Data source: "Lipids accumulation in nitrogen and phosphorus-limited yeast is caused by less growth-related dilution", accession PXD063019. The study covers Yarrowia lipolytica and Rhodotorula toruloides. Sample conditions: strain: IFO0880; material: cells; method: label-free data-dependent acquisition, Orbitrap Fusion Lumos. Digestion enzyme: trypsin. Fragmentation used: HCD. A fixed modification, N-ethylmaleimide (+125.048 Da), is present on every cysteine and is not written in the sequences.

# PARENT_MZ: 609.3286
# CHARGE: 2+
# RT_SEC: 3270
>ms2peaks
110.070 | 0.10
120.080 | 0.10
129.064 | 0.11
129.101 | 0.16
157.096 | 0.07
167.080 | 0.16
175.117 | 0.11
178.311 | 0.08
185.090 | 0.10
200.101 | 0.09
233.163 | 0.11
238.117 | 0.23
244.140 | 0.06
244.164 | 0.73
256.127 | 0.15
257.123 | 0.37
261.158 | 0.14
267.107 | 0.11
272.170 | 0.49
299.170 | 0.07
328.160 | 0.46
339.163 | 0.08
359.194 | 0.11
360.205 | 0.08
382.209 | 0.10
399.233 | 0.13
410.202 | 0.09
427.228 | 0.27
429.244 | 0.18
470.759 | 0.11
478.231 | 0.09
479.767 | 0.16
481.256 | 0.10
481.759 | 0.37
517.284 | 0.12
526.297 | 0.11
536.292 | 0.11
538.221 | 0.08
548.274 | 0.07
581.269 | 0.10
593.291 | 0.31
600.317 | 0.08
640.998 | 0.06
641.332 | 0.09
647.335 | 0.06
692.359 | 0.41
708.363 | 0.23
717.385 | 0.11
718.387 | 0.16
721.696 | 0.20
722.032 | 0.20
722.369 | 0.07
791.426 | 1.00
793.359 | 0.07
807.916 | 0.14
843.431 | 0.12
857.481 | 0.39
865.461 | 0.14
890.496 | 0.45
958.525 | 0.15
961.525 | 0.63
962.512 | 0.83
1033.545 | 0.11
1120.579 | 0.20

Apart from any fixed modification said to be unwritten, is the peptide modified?
No modification to report.

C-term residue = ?
Lysine, K.

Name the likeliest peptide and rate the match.
GAQAVVVSFDPK - 0.99

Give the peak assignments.
ion	m/z
F immonium	120.080
b2	129.064
y1-H2O	129.101
AQ internal	200.101
y2	244.164
b3	257.123
QAV internal	299.170
b4	328.160
y3	359.194
a5	399.233
b5-NH3	410.202
b5	427.228
b6	526.297
y10-H2O++	536.292
y5	593.291
precursor-H2O++	600.317
y6	692.359
y7	791.426
y8	890.496
y9	961.525

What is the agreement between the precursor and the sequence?
Calculation gives m/z 609.3299, hence an error of -2.1 ppm.